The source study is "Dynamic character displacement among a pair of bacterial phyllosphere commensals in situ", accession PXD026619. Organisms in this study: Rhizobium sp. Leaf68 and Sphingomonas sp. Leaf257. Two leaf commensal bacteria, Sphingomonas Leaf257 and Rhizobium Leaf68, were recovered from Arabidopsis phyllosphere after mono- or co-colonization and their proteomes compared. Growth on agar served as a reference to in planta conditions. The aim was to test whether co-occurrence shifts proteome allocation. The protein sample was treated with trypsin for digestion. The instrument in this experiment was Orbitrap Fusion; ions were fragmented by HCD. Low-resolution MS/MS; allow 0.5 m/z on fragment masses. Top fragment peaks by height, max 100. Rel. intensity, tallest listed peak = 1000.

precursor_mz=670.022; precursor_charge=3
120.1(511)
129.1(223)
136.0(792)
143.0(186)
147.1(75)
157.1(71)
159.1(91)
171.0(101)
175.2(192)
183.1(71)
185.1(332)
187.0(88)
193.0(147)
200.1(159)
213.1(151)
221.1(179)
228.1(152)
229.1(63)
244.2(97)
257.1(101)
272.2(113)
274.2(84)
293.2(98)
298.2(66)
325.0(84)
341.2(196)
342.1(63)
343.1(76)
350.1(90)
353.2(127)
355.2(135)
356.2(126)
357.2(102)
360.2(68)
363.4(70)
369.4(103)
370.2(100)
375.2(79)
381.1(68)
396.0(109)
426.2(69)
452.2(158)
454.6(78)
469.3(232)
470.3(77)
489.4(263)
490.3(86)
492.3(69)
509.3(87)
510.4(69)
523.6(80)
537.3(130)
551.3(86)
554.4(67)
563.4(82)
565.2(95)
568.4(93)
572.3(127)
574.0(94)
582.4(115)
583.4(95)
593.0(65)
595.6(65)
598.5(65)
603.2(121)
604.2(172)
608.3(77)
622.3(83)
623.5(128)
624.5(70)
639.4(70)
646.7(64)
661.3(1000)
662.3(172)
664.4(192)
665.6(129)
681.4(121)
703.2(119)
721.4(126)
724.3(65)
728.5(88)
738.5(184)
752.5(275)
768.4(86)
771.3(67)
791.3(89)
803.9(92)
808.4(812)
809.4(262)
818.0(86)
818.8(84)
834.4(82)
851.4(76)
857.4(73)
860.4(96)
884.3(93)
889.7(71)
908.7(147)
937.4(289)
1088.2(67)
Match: IVANALVGLGYEFGDNTVR (secure)
Monoisotopic mass: 2007.0425 Da
Intensity explained: 47%
Protein match: TonB-dependent receptor (N4G62_07860, A0ABU5LPS2)
Residues: 342-360
Neutral mass: 2007.044 Da
Order taken from the database: I1-V2, A3-A5, G10-Y11
Interpreted peaks:
- 175.2: y_1
- 274.2: y_2
- 375.2: y_3
- 489.4: y_4
- 604.2: y_5
- 661.3: y_6
- 808.4: y_7
- 937.4: y_8
- 213.1: b_2
- 469.3: b_5
- 582.4: b_6
- 681.4: b_7
- 738.5: b_8
- 851.4: b_9
- 426.2: b_9(2+)
- 703.2: b_14(2+)
- 157.1: y_1-H2O
- 721.4: b_8-NH3
- 185.1: a_2
- 908.7: b_10 or b_18-H2O(2+)
- 120.1: immonium F
- 136.0: immonium Y
- 470.3: b_5 iso1
- 490.3: y_4 iso1
- 662.3: y_6 iso1
- 809.4: y_7 iso1